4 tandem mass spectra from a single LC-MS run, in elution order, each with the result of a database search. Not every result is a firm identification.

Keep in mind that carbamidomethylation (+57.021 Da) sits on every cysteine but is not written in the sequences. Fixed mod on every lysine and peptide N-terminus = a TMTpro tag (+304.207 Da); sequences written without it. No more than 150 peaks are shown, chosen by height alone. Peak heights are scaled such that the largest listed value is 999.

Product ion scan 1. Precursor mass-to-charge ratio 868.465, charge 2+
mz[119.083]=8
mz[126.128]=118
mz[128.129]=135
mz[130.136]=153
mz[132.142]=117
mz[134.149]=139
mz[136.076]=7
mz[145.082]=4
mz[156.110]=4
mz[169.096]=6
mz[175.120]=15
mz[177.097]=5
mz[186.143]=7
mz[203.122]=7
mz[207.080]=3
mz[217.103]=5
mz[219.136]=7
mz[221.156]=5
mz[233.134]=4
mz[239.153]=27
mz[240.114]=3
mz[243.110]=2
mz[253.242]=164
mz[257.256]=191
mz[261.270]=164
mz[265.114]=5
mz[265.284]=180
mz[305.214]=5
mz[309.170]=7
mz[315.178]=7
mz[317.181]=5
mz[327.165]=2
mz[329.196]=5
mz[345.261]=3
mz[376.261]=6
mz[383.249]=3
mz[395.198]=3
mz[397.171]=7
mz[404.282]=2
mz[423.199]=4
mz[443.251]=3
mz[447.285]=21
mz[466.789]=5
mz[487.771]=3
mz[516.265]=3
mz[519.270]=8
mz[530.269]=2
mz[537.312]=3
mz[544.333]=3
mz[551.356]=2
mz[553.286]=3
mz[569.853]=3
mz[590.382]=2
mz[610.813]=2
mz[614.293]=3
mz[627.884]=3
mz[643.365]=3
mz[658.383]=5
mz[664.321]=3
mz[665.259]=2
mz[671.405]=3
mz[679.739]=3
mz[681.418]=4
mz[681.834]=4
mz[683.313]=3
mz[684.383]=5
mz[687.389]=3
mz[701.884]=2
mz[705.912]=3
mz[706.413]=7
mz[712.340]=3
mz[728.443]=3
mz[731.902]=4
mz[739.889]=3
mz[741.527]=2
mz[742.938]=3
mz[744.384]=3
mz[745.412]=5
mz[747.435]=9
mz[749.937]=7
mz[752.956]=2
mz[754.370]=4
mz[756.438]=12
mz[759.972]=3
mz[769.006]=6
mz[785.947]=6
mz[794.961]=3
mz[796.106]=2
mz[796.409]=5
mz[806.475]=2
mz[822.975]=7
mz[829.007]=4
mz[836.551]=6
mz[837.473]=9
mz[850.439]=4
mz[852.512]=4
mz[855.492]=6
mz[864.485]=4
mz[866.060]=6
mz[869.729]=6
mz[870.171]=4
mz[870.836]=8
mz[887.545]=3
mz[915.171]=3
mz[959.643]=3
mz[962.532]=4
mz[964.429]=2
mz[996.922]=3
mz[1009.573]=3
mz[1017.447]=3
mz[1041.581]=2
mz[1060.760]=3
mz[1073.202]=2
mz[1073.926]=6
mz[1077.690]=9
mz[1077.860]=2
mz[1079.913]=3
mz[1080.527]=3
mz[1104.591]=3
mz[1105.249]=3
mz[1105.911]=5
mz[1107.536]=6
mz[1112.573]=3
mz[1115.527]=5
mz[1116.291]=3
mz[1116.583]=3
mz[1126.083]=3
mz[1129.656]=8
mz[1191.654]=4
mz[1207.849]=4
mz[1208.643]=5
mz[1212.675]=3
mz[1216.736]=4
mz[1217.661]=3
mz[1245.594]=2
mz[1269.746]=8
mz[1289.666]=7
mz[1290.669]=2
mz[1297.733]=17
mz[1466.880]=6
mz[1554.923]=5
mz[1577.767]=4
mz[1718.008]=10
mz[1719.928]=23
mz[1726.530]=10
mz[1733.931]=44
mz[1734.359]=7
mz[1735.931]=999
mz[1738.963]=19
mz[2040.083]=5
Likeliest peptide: AAPGGGFQNIACLR
Probability: 60%
Alternative assignments: n/a
Interpreted peaks: 175.12 [y1] | 519.27 [y4] | 1289.67 [y12] | 447.29 [b2] | 544.33 [b3] | 658.38 [b5] | 1104.59 [b9] | 1217.66 [b10] | 1735.93 [precursor] | 305.21 [whole tag] | 126.13 [reporter ion] | 128.13 [reporter ion] | 130.14 [reporter ion] | 132.14 [reporter ion] | 134.15 [reporter ion] | 1290.67 [y12 isotope]

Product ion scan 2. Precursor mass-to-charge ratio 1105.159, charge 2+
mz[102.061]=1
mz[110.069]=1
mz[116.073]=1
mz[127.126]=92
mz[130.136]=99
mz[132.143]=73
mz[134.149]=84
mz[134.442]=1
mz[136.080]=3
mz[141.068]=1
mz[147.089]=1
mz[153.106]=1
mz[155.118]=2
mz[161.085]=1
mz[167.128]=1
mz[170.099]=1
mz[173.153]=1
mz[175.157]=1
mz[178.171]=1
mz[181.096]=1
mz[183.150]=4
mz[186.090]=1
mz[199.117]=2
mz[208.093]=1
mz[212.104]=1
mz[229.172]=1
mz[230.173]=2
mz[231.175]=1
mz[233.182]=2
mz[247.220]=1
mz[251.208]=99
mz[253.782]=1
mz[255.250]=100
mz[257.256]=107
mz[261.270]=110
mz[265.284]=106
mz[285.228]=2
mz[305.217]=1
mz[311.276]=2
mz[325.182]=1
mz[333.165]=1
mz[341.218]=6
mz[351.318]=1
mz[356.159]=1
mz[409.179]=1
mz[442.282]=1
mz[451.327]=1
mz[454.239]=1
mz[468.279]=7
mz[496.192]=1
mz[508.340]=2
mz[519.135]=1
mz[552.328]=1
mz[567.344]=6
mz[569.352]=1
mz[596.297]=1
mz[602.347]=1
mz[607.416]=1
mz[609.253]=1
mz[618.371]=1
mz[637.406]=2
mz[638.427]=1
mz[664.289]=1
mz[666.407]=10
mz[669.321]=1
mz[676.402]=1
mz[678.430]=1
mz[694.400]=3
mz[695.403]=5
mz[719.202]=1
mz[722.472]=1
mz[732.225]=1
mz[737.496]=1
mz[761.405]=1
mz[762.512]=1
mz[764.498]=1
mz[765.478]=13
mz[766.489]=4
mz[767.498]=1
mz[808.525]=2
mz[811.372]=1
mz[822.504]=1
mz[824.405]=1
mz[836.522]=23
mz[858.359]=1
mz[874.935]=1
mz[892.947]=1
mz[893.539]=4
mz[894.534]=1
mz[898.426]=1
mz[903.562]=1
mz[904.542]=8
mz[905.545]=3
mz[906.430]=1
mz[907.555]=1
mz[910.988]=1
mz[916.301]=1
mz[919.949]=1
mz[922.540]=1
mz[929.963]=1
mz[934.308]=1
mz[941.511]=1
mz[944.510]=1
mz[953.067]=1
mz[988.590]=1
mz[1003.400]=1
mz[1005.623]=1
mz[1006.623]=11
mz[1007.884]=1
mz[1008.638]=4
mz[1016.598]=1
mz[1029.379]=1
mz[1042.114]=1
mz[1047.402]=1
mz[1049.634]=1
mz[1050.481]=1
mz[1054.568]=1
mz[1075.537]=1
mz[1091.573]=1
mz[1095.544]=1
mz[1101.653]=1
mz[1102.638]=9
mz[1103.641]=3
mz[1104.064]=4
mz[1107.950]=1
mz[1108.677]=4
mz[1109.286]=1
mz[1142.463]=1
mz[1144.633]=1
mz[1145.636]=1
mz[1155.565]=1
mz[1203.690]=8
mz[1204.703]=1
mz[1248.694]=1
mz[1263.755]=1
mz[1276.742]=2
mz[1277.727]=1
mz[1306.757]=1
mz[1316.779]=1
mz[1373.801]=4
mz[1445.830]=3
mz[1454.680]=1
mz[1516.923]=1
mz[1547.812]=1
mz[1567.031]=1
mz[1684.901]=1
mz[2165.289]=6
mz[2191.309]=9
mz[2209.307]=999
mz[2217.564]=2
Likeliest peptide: YVVVAGITPTPLGEGK
Probability: 90%
Alternative assignments: n/a
Interpreted peaks: 451.33 [y1] | 508.34 [y2] | 694.40 [y4] | 904.54 [y6] | 1102.64 [y8] | 1203.69 [y9] | 602.35 [y9²⁺] | 1316.78 [y10] | 1373.80 [y11] | 468.28 [b1] | 567.34 [b2] | 666.41 [b3] | 765.48 [b4] | 836.52 [b5] | 893.54 [b6] | 1006.62 [b7] | 676.40 [y4-H2O] | 638.43 [a3] | 808.53 [a5] | 2209.31 [precursor] | 305.22 [whole tag] | 127.13 [reporter ion] | 130.14 [reporter ion] | 132.14 [reporter ion] | 134.15 [reporter ion] | 905.55 [y6 isotope] | 1103.64 [y8 isotope] | 1204.70 [y9 isotope]

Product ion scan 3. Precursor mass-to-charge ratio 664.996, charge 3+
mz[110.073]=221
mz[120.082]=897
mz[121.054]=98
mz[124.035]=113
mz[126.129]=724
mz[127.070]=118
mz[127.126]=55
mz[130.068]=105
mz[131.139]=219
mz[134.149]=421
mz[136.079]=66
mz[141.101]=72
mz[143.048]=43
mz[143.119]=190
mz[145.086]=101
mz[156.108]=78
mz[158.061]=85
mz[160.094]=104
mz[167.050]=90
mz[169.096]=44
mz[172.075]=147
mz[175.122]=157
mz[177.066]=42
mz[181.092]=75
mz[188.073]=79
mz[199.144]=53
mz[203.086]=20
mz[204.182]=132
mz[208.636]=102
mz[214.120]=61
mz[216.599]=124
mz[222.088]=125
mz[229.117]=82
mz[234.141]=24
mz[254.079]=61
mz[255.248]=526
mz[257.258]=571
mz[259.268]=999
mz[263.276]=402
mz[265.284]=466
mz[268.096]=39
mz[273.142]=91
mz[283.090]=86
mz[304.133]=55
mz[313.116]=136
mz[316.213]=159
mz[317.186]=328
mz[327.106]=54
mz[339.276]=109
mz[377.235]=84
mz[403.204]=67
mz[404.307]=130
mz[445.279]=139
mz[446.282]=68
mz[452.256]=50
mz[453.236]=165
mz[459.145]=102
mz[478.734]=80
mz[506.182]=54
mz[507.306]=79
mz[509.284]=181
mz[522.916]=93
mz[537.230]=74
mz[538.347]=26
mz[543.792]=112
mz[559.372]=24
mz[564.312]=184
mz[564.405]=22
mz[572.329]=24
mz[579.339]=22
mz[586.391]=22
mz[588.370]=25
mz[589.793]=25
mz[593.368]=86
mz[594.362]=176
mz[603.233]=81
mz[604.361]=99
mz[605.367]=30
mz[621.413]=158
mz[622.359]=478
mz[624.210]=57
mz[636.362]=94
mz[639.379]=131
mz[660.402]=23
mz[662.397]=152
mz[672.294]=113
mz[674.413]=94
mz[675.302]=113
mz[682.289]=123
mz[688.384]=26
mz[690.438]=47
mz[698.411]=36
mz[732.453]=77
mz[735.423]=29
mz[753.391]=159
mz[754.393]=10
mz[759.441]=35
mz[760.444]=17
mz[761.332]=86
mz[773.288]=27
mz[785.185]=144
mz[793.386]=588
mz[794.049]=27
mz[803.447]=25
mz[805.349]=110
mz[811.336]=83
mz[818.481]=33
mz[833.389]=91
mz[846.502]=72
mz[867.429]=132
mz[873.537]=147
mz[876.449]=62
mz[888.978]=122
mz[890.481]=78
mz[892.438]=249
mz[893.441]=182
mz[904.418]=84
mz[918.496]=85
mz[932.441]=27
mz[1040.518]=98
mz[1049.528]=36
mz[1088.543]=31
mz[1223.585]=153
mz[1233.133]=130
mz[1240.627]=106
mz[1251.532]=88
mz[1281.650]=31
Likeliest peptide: M(ox)GIMNSFVNDIFER
Probability: 98%
Alternative assignments: n/a
Interpreted peaks: 175.12 [y1] | 564.31 [y4] | 793.39 [y6] | 892.44 [y7] | 452.26 [b1] | 622.36 [b3] | 753.39 [b4] | 867.43 [b5] | 1223.59 [y10-NH3] | 594.36 [a3] | 120.08 [imm(F)] | 126.13 [reporter ion] | 127.13 [reporter ion] | 131.14 [reporter ion] | 134.15 [reporter ion] | 754.39 [b4 isotope] | 893.44 [y7 isotope]

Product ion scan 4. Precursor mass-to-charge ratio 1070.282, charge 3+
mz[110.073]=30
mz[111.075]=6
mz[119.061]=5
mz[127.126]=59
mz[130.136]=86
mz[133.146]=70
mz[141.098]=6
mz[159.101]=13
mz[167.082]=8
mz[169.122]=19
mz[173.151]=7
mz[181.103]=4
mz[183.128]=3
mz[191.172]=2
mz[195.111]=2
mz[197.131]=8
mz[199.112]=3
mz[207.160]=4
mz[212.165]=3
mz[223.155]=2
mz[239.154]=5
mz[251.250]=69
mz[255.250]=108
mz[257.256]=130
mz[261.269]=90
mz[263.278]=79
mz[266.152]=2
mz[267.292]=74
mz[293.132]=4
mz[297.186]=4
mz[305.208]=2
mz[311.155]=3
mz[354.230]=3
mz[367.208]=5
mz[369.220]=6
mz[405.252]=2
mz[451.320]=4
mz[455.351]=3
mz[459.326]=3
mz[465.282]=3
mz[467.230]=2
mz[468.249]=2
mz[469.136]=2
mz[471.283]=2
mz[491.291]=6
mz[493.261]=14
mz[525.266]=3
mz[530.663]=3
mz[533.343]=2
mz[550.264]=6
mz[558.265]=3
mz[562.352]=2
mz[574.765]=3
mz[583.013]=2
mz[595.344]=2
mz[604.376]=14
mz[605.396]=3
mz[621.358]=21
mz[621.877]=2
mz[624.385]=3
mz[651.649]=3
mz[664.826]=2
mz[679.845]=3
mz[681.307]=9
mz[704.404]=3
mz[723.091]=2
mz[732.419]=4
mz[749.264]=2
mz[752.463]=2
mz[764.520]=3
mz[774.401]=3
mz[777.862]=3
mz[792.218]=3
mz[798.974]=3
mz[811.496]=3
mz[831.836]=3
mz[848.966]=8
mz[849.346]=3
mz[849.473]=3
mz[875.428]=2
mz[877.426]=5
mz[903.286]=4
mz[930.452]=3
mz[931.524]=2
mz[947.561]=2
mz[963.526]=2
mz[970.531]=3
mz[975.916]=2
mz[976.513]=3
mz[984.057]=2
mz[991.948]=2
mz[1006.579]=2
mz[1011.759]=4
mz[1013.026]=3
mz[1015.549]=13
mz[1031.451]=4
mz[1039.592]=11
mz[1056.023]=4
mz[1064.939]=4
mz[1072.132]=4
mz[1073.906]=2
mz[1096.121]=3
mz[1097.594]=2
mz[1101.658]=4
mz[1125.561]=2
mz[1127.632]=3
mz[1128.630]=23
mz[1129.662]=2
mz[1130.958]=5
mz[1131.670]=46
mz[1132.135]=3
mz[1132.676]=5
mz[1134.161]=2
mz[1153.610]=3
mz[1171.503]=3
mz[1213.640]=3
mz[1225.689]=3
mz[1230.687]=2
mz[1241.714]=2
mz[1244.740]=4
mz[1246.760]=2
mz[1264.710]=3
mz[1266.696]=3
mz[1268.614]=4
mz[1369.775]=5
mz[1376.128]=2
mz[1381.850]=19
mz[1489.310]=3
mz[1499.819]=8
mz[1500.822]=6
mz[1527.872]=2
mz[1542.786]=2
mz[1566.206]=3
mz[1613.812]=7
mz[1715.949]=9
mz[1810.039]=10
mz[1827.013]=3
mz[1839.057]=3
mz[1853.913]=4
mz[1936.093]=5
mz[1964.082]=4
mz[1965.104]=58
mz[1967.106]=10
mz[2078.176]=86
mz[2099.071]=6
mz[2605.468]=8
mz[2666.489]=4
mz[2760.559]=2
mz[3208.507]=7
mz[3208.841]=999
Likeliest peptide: WLPAGDALLQMITIHLPSPVTAQK
Probability: 60%
Alternative assignments: n/a
Interpreted peaks: 451.32 [y1] | 1131.67 [y8] | 1244.74 [y9] | 2605.47 [y22] | 491.29 [b1] | 604.38 [b2] | 1015.55 [b7] | 1128.63 [b8] | 1241.71 [b9] | 1369.78 [b10] | 1965.10 [b15] | 2078.18 [b16] | 1039.59 [b16²⁺] | 562.35 [y2-NH3] | 1810.04 [b14-H2O] | 3208.84 [precursor] | 110.07 [imm(H)] | 127.13 [reporter ion] | 130.14 [reporter ion] | 133.15 [reporter ion] | 111.08 [imm(H) isotope] | 1132.68 [y8 isotope]

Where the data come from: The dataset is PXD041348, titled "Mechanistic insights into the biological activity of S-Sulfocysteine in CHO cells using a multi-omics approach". Sample from Cricetulus griseus. Recorded for this sample: run type: fraction series; strain: CHO-K1 GS; material: cells; extract: tryptic peptides, high pH reversed-phase fraction; fraction: fraction 4. Proteins were cut into peptides with trypsin. Acquisition was done on timsTOF Pro.